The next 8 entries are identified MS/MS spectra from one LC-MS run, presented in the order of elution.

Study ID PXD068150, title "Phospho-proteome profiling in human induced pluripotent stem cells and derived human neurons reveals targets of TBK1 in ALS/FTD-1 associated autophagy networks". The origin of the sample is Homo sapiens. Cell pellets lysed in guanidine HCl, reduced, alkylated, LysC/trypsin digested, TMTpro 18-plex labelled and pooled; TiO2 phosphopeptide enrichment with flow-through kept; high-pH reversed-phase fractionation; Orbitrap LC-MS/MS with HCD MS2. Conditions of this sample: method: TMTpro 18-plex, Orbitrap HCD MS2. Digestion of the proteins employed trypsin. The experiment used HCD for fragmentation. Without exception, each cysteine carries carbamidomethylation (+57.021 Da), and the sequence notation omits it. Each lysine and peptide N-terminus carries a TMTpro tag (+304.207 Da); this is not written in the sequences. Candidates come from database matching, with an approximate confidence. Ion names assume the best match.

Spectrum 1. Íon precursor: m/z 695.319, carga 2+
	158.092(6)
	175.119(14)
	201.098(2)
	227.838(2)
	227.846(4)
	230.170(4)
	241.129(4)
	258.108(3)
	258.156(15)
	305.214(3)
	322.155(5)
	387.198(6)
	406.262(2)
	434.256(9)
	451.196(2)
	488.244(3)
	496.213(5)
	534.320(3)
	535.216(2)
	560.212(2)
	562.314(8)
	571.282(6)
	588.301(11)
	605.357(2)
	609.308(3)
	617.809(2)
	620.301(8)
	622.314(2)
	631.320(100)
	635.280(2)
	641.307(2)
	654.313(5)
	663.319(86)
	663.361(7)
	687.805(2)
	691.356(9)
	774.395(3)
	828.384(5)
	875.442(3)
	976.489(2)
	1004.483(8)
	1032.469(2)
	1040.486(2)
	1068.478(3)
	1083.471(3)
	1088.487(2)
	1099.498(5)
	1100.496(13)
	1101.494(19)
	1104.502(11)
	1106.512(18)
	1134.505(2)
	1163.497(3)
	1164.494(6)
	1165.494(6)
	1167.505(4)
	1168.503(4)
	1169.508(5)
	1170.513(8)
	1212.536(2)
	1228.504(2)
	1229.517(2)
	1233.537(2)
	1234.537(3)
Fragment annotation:
| m/z | ion |
|---|---|
| 175.119 | y1 +R |
| 322.155 | y2 +M(+15.99) |
| 451.196 | y3 +E |
| 434.256 | b1 +E |
| 562.314 | b2 +Q |
| 691.356 | b3 +E |
| 1068.478 | b6 +M(+15.99)TE |
| 158.092 | y1-NH3 |
| 258.156 | y2-CH4SO |
| 387.198 | y3-CH4SO |
| 488.244 | y4-CH4SO |
| 535.216 | y4-NH3 |
| 635.280 | y5-CH4SO |
| 774.395 | b4-CH4SO |
| 875.442 | b5-CH4SO |
| 1004.483 | b6-CH4SO |
| 406.262 | a1 |
| 534.320 | a2 |
| 663.361 | a3 |
| 1040.486 | a6 |
| 663.319 | precursor-CH4SO 2+ |
| 305.214 | tag ion |
Putative peptide: EQEM(+15.99)TEM(+15.99)R
Assignment confidence: 90%

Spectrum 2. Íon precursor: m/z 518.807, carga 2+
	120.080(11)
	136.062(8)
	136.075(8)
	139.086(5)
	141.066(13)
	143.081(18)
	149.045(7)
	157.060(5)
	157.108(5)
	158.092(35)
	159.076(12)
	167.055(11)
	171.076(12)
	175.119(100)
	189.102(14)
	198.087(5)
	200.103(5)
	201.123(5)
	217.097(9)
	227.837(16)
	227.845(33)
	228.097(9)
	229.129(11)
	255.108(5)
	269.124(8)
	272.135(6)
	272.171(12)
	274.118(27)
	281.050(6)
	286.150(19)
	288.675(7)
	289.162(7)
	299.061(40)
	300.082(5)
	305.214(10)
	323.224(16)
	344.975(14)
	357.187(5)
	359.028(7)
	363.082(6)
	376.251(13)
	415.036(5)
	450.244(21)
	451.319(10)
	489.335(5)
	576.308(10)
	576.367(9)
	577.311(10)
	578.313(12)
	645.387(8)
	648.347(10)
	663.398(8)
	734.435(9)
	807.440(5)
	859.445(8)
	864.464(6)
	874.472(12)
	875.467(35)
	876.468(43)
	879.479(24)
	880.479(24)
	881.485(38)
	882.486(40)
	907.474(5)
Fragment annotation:
| m/z | ion |
|---|---|
| 175.119 | y1 +R |
| 376.251 | b1 +A |
| 489.335 | b2 +L |
| 576.367 | b3 +S |
| 663.398 | b4 +S |
| 734.435 | b5 +A |
| 157.108 | y1-H2O |
| 158.092 | y1-NH3 |
| 286.150 | y2-NH3 |
| 357.187 | y3-NH3 |
| 645.387 | b4-H2O |
| 305.214 | tag ion |
Putative peptide: ALSSAQR
Assignment confidence: 98%

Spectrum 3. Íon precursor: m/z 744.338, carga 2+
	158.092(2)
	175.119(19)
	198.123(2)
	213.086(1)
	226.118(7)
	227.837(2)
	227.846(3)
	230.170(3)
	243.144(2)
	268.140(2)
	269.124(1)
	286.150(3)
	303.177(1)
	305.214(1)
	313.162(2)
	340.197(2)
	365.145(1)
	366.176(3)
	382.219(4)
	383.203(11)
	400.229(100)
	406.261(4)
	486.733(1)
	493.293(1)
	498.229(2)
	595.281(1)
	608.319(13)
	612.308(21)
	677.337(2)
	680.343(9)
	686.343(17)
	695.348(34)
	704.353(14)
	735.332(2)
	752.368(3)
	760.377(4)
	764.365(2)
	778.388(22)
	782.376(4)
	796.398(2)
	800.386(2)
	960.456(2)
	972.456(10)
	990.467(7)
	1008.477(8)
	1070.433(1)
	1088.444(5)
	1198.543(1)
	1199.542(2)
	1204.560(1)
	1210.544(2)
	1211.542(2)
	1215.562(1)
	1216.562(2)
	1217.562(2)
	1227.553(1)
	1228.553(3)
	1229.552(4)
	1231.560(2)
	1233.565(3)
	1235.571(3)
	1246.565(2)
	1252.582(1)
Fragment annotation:
| m/z | ion |
|---|---|
| 175.119 | y1 +R |
| 303.177 | y2 +Q |
| 400.229 | y3 +P |
| 612.308 | y5 +PD |
| 406.261 | b1 +T |
| 493.293 | b2 +S |
| 608.319 | b3 +D |
| 695.348 | b4 +S |
| 1088.444 | b7 +T(+79.97)PD |
| 158.092 | y1-NH3 |
| 286.150 | y2-NH3 |
| 382.219 | y3-H2O |
| 383.203 | y3-NH3 |
| 498.229 | y4-NH3 |
| 595.281 | y5-NH3 |
| 782.376 | y7-H3PO4 |
| 677.337 | b4-H2O |
| 778.388 | b5-H3PO4 |
| 990.467 | b7-H3PO4 |
| 1070.433 | b7-H2O |
| 735.332 | precursor-H2O 2+ |
| 198.123 | int PQ-CO |
| 213.086 | int PD |
| 226.118 | int PQ |
| 305.214 | tag ion |
Putative peptide: TSDST(+79.97)PDPQR
Assignment confidence: 95%

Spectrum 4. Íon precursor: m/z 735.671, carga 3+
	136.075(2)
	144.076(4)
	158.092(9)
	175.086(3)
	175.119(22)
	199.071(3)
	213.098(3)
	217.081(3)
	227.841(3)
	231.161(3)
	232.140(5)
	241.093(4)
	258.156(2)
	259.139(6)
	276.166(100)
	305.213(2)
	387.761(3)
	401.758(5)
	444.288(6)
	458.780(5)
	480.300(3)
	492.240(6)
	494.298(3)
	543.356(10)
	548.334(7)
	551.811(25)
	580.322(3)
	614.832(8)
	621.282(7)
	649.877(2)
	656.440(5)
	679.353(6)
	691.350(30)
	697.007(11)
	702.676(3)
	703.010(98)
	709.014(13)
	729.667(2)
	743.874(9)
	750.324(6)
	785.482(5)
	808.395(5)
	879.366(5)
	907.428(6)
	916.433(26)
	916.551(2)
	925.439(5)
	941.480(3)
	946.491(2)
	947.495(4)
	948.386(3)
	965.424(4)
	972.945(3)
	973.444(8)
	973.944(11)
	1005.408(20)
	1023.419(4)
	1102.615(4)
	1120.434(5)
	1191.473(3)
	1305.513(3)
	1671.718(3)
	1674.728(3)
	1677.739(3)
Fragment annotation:
| m/z | ion |
|---|---|
| 175.119 | y1 +R |
| 276.166 | y2 +T |
| 492.240 | y4 +TD |
| 621.282 | y5 +E |
| 750.324 | y6 +E |
| 879.366 | y7 +E |
| 231.161 | b1 2+ +R |
| 401.758 | b4 2+ +VIE |
| 916.551 | b5 +N |
| 458.780 | b5 2+ |
| 494.298 | b6 2+ +A |
| 1102.615 | b7 +D |
| 551.811 | b7 2+ |
| 580.322 | b8 2+ +G |
| 965.424 | b14 2+ |
| 158.092 | y1-NH3 |
| 258.156 | y2-H2O |
| 259.139 | y2-NH3 |
| 948.386 | y8-H3PO4 |
| 1005.408 | y9-H3PO4 |
| 1120.434 | y10-H3PO4 |
| 1191.473 | y11-H3PO4 |
| 1305.513 | y12-H3PO4 |
| 543.356 | b2-NH3 |
| 656.440 | b3-NH3 |
| 785.482 | b4-NH3 |
| 614.832 | b9-H3PO4 2+ |
| 679.353 | b10-H3PO4 2+ |
| 743.874 | b11-H3PO4 2+ |
| 808.395 | b12-H3PO4 2+ |
| 916.433 | b14-H3PO4 2+ |
| 703.010 | precursor-H3PO4 3+ |
| 729.667 | precursor-H2O 3+ |
| 199.071 | int TD-H2O |
| 217.081 | int TD |
| 305.213 | tag ion |
Putative peptide: RVIENADGS(+79.97)EEETDTR
Assignment confidence: 99%

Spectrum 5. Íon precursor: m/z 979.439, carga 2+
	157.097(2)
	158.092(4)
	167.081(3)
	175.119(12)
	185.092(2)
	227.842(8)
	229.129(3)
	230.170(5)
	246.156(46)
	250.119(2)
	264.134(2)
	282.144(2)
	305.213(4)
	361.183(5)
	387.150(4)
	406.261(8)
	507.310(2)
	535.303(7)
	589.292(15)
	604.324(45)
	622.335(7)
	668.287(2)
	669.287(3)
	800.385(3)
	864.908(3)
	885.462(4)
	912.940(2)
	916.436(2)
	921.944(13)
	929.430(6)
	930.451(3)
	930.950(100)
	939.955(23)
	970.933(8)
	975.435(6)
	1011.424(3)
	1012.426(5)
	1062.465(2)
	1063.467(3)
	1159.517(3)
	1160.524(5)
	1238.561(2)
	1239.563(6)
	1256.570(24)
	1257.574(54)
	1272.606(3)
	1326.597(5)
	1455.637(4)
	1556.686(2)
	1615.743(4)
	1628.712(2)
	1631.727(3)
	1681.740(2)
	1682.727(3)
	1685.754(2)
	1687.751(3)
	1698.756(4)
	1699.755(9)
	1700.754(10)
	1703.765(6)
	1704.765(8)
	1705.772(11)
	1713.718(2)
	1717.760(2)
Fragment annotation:
| m/z | ion |
|---|---|
| 175.119 | y1 +R |
| 246.156 | y2 +A |
| 361.183 | y3 +D |
| 589.292 | y5 +VE |
| 975.435 | y9 |
| 1062.465 | y10 +S |
| 1159.517 | y11 +P |
| 1256.570 | y12 +P |
| 406.261 | b1 +T |
| 535.303 | b2 +E |
| 158.092 | y1-NH3 |
| 229.129 | y2-NH3 |
| 1238.561 | y12-H2O |
| 604.324 | b3-H3PO4 |
| 885.462 | b6-H3PO4 |
| 507.310 | a2 |
| 930.451 | precursor-H3PO4 2+ |
| 264.134 | int PPS-H2O |
| 282.144 | int PPS |
| 387.150 | int PSSD |
| 305.213 | tag ion |
| 1063.467 | y10 iso1 |
Putative peptide: TES(+79.97)PPSPSSDVEDAR
Assignment confidence: 99%

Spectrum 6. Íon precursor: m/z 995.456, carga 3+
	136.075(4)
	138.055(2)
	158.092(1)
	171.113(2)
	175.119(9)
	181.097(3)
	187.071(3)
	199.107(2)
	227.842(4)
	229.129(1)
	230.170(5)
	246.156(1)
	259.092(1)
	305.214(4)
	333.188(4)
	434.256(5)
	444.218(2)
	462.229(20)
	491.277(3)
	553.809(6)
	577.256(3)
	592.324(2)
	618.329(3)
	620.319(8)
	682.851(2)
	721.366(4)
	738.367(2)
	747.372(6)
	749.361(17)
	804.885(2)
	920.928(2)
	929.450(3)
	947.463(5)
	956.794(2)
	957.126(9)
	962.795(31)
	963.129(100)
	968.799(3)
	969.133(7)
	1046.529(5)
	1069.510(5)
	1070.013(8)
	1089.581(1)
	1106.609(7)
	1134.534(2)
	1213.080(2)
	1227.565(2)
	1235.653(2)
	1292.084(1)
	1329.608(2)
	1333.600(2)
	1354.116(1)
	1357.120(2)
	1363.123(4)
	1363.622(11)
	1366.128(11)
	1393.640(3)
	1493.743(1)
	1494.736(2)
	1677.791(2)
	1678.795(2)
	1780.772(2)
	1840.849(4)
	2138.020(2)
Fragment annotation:
| m/z | ion |
|---|---|
| 175.119 | y1 +R |
| 246.156 | y2 +A |
| 333.188 | y3 +S |
| 462.229 | y4 +E |
| 577.256 | y5 +D |
| 1106.609 | y7 +PK |
| 553.809 | y7 2+ |
| 1235.653 | y8 +E |
| 618.329 | y8 2+ |
| 682.851 | y9 2+ +E |
| 1493.743 | y10 +E |
| 747.372 | y10 2+ |
| 804.885 | y11 2+ +D |
| 434.256 | b1 +E |
| 491.277 | b2 +G |
| 620.319 | b3 +E |
| 749.361 | b4 +E |
| 947.463 | b6 +PT |
| 1046.529 | b7 +V |
| 158.092 | y1-NH3 |
| 229.129 | y2-NH3 |
| 444.218 | y4-H2O |
| 1089.581 | y7-NH3 |
| 738.367 | y10-H2O 2+ |
| 1677.791 | y12-H3PO4 |
| 1840.849 | y13-H3PO4 |
| 920.928 | y13-H3PO4 2+ |
| 2138.020 | y16-H3PO4 |
| 1069.510 | y16-H3PO4 2+ |
| 929.450 | b6-H2O |
| 1393.640 | b10-H3PO4 |
| 1780.772 | b13-H3PO4 |
| 1213.080 | b16-H3PO4 2+ |
| 592.324 | a3 |
| 721.366 | a4 |
| 962.795 | precursor-H3PO4 3+ |
| 171.113 | int PT-CO |
| 181.097 | int PT-H2O |
| 187.071 | int GE |
| 199.107 | int PT |
| 259.092 | int EE |
| 136.075 | Y immonium |
| 305.214 | tag ion |
| 963.129 | precursor-H3PO4 3+ iso1 |
| 1070.013 | y16-H3PO4 2+ iso1 |
| 1494.736 | y10 iso1 |
| 1678.795 | y12-H3PO4 iso1 |
Putative peptide: EGEEPTVYS(+79.97)DEEEPKDESAR
Assignment confidence: 99%

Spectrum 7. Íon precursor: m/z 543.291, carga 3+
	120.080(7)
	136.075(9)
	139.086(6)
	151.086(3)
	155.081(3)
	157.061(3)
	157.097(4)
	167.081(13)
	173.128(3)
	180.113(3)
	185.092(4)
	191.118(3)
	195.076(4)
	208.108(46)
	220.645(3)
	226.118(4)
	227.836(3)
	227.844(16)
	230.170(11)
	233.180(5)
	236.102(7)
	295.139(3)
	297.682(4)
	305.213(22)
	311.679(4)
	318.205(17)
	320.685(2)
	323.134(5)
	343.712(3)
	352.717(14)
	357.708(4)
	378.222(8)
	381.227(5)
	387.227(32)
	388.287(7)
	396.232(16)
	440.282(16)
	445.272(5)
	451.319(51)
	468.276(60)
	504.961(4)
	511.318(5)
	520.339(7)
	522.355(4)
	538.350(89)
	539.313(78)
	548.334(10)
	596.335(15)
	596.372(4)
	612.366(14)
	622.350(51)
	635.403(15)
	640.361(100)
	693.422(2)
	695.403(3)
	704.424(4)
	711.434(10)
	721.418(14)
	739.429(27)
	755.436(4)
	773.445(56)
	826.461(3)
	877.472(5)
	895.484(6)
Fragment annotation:
| m/z | ion |
|---|---|
| 451.319 | y1 +K |
| 538.350 | y2 +S |
| 635.403 | y3 +P |
| 318.205 | y3 2+ |
| 468.276 | b1 +Y |
| 539.313 | b2 +A |
| 640.361 | b3 +T |
| 739.429 | b4 +V |
| 826.461 | b5 +S |
| 520.339 | y2-H2O |
| 704.424 | y4-H3PO4 |
| 352.717 | y4-H3PO4 2+ |
| 396.232 | y5-H3PO4 2+ |
| 622.350 | b3-H2O |
| 721.418 | b4-H2O |
| 895.484 | b6-H3PO4 |
| 440.282 | a1 |
| 511.318 | a2 |
| 612.366 | a3 |
| 711.434 | a4 |
| 157.097 | int PS-CO |
| 167.081 | int PS-H2O |
| 185.092 | int PS |
| 136.075 | Y immonium |
| 305.213 | tag ion |
Putative peptide: YATVSS(+79.97)PSK
Assignment confidence: 99%

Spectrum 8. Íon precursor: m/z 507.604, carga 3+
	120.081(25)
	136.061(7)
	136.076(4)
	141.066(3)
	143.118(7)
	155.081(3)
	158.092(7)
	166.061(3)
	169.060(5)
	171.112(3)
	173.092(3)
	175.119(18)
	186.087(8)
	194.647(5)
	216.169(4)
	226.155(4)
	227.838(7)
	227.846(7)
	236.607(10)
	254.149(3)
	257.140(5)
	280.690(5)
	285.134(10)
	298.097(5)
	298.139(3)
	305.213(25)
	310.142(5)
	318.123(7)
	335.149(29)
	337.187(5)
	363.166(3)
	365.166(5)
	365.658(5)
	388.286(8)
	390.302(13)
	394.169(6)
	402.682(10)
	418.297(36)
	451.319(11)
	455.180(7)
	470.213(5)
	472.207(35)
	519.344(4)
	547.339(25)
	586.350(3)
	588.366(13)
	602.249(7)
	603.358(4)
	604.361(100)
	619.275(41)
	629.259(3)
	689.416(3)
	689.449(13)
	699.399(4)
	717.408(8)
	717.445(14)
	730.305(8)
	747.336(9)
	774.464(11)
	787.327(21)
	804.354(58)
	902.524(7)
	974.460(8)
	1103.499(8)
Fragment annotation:
| m/z | ion |
|---|---|
| 175.119 | y1 +R |
| 335.149 | y2 +C |
| 472.207 | y3 +H |
| 236.607 | y3 2+ |
| 619.275 | y4 +F |
| 310.142 | y4 2+ |
| 747.336 | y5 +Q |
| 804.354 | y6 +G |
| 402.682 | y6 2+ |
| 974.460 | y8 +GI |
| 1103.499 | y9 +E |
| 418.297 | b1 +L |
| 547.339 | b2 +E |
| 604.361 | b3 +G |
| 717.445 | b4 +I |
| 774.464 | b5 +G |
| 902.524 | b6 +Q |
| 158.092 | y1-NH3 |
| 318.123 | y2-NH3 |
| 455.180 | y3-NH3 |
| 602.249 | y4-NH3 |
| 730.305 | y5-NH3 |
| 365.658 | y5-NH3 2+ |
| 787.327 | y6-NH3 |
| 394.169 | y6-NH3 2+ |
| 586.350 | b3-H2O |
| 390.302 | a1 |
| 519.344 | a2 |
| 689.449 | a4 |
| 143.118 | int GI-CO |
| 171.112 | int GI |
| 186.087 | int GQ |
| 257.140 | int FH-CO |
| 285.134 | int FH |
| 298.097 | int HC |
| 470.213 | int GQFH |
| 120.081 | F immonium |
| 305.213 | tag ion |
Putative peptide: LEGIGQFHCR
Assignment confidence: 99%